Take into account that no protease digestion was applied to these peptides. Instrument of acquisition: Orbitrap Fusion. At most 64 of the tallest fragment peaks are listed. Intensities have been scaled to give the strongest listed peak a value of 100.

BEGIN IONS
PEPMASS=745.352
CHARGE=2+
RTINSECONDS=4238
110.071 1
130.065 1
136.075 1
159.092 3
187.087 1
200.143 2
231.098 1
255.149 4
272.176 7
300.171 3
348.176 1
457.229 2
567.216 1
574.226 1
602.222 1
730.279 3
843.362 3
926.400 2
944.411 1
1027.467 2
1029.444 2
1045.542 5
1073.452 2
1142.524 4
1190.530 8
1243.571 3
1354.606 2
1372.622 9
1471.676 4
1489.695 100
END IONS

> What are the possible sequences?
WLYGEDHQITEV
ID confidence: confident, 99%
Other candidates: none in contention

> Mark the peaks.
immonium H	110.07
immonium Y	136.08
immonium W	159.09
a2	272.18
b2	300.17
y3	348.18
y9	1027.47
b8	1029.44
b9	1142.52
y10	1190.53
b10	1243.57
b11-H2O	1354.61
b11	1372.62
precursor	1489.70

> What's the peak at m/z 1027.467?
The peak at m/z 1027.467 comes from y9, that is, the last 9 residues (GEDHQITEV), charge 1+.

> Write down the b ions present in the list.
b2, b8, b9, b10 and b11.